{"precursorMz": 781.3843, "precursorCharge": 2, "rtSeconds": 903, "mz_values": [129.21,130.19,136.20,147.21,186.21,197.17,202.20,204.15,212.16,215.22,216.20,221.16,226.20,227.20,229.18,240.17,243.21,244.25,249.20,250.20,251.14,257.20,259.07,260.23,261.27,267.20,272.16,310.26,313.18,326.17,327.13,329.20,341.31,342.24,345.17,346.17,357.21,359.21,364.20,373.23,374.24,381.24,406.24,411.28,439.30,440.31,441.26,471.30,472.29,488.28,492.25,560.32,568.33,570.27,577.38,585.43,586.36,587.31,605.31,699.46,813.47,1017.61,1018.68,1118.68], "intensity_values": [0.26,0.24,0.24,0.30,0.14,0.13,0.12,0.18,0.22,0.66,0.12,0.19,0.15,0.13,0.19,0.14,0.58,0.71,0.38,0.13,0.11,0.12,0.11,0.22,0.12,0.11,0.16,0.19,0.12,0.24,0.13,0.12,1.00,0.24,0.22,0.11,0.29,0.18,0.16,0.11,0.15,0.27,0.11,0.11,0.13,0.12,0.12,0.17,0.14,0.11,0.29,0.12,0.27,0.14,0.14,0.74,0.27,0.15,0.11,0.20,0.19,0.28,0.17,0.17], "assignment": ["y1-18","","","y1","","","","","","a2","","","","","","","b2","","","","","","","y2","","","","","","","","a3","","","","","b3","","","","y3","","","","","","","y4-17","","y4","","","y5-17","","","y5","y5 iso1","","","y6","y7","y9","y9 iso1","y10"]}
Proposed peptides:
1. LENSTGFNNPNNIK: confident
Modified residues: none | Monoisotopic mass: 1560.7532 Da | Precursor mass error: +0.5 ppm | Explained intensity: 37% | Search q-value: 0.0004 | From protein: Tetratricopeptide repeat protein 14 homolog isoform X1 (LOC726093, A0A7M7IQK5) | Residues: 248-261 | Taxon: Apis mellifera | Specificity: one end was not made by the enzyme

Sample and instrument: This sample is of Apis mellifera origin. Conditions of this sample: material: hemocytes; extract: cell-surface tryptic shaving peptides. Peptides were produced with trypsin as the protease. Spectra from Orbitrap Exploris 240, fragmentation method HCD. Fragments were measured at unit resolution, so match them within 0.5 m/z.